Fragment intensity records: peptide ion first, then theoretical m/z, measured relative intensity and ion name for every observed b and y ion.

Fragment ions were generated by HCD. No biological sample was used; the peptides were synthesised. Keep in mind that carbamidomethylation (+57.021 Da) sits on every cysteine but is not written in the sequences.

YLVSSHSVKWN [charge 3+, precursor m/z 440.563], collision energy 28
133.061: 23.25 y1
277.155: 40.23 b2
319.140: 26.49 y2
385.701: 44.41 y6^2+
429.217: 35.96 y7^2+
447.235: 30.00 y3
472.733: 72.71 y8^2+
501.274: 14.27 b9^2+
522.267: 100.00 y9^2+
546.303: 12.65 y4
578.809: 31.81 y10^2+
594.314: 3.73 b10^2+
633.336: 36.69 y5
770.394: 14.14 y6
857.426: 9.26 y7
944.458: 13.11 y8

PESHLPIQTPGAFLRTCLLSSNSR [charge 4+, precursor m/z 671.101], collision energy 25
175.119: 1.50 y1
227.103: 2.69 b2
331.169: 4.59 b6^2+
387.711: 8.08 b7^2+
451.194: 2.75 b4
451.740: 31.74 b8^2+
485.258: 0.95 y12^3+
502.264: 28.37 b9^2+
550.258: 5.30 y5
550.790: 2.59 b10^2+
560.295: 63.96 y15^3+
564.278: 18.29 b5
593.977: 12.79 y16^3+
597.306: 2.40 y10^2+
636.663: 1.38 y17^3+
653.848: 3.57 y11^2+
661.330: 3.23 b6
663.342: 4.03 y6
706.709: 6.52 y19^3+
727.383: 4.79 y12^2+
744.404: 1.43 y20^3+
762.901: 4.03 y13^2+
774.414: 10.50 b7
791.412: 15.14 y14^2+
839.938: 100.00 y15^2+
890.462: 24.43 y16^2+
902.473: 7.20 b8
954.491: 9.03 y17^2+
1003.521: 11.86 b9

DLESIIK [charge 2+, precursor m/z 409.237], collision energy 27
147.113: 12.76 y1
229.118: 20.90 b2
260.197: 18.05 y2
351.723: 3.07 y6^2+
358.161: 2.39 b3
373.281: 3.10 y3
445.193: 1.24 b4
460.313: 27.22 y4
558.277: 0.40 b5
589.356: 100.00 y5
702.440: 2.36 y6

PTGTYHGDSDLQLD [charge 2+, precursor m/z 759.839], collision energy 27
134.045: 7.59 y1
199.108: 9.96 b2
247.129: 30.47 y2
256.129: 2.56 b3
357.177: 9.82 b4
375.187: 7.54 y3
415.177: 14.64 b8^2+
516.207: 43.70 b10^2+
572.749: 19.63 b11^2+
636.778: 100.00 b12^2+
657.299: 12.92 b6
693.320: 20.63 b13^2+
829.348: 6.52 b8
916.380: 3.49 b9
1031.406: 24.38 b10
1144.491: 40.92 b11
1272.549: 34.42 b12

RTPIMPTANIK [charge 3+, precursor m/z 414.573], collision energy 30
147.113: 5.96 y1
178.108: 0.66 b3^2+
234.650: 0.37 b4^2+
258.156: 13.12 b2
260.197: 3.87 y2
322.192: 18.68 y6^2+
355.209: 2.56 b3
374.240: 5.38 y3
445.277: 10.13 y4
468.293: 100.00 b4
546.325: 16.14 y5
599.333: 14.51 b5
643.377: 50.59 y6
774.418: 1.95 y7

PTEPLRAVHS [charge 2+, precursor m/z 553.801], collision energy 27
106.050: 63.38 y1
199.108: 26.71 b2
243.109: 35.79 y2
328.150: 27.42 b3
390.230: 13.05 y7^2+
432.751: 9.85 b8^2+
454.751: 12.55 y8^2+
501.280: 96.53 b9^2+
505.275: 22.05 y9^2+
569.315: 5.34 y5
765.425: 7.12 b7
779.452: 100.00 y7
864.494: 65.19 b8
908.495: 40.16 y8
1009.543: 29.91 y9

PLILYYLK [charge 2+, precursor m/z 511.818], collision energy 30
147.113: 31.86 y1
211.144: 100.00 b2
260.197: 11.49 y2
324.228: 28.86 b3
350.207: 3.62 y5^2+
423.260: 11.57 y3
437.312: 6.89 b4
586.324: 21.04 y4
600.376: 6.24 b5
699.408: 35.35 y5
763.439: 11.57 b6
812.492: 83.98 y6
925.576: 32.15 y7

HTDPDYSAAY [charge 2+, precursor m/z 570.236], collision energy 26
182.081: 100.00 y1
239.114: 1.70 b2
253.118: 60.01 y2
283.614: 0.65 b5^2+
324.155: 3.64 y3
354.141: 8.83 b3
365.146: 7.54 b6^2+
408.662: 21.09 b7^2+
411.187: 2.02 y4
444.180: 9.40 b8^2+
451.194: 0.40 b4
479.699: 5.60 b9^2+
566.221: 19.57 b5
574.251: 0.46 y5
729.284: 21.29 b6
786.330: 0.83 y7
816.316: 28.44 b7
887.353: 88.67 b8
958.390: 72.85 b9